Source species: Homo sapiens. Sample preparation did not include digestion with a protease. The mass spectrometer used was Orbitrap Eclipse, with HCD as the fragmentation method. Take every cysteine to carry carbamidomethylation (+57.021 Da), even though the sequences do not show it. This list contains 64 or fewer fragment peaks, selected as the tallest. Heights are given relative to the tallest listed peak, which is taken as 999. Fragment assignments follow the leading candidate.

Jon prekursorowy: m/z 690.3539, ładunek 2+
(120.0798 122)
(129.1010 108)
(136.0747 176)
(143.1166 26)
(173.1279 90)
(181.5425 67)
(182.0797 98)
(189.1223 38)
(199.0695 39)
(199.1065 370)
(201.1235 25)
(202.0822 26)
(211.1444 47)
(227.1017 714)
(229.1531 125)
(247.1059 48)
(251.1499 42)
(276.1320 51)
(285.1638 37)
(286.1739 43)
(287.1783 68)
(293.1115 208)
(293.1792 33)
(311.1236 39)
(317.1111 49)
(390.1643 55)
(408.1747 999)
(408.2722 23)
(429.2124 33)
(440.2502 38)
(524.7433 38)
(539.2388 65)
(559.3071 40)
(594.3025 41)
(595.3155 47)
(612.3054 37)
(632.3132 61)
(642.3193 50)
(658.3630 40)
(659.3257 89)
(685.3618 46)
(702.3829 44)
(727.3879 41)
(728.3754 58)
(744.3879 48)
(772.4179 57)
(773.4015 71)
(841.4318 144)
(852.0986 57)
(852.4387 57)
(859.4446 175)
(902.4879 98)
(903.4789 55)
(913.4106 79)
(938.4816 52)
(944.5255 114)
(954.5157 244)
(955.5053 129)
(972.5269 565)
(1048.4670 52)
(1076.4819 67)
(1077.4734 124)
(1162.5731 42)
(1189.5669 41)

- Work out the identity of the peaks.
  y3 = 408.1747 | internal-PE = 227.1017 | b9 = 972.5269 | internal-PE-CO = 199.1065 | b9-H2O = 954.5157 | y2-H2O = 293.1115 | imm(Y) = 136.0747 | b8 = 859.4446 | b8-H2O = 841.4318 | b9-NH3 = 955.5053 | y1 = 182.0797 | internal-IS-CO = 173.1279 | b6 = 659.3257 | b7 = 772.4179 | y3-H2O = 390.1643 | b6-NH3 = 642.3193 | internal-IP = 211.1444 | y2 = 311.1236 | b4-NH3 = 440.2502 | internal-NS = 202.0822 | internal-IS = 201.1235

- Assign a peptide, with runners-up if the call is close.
  KTINSDISIPEY (firm)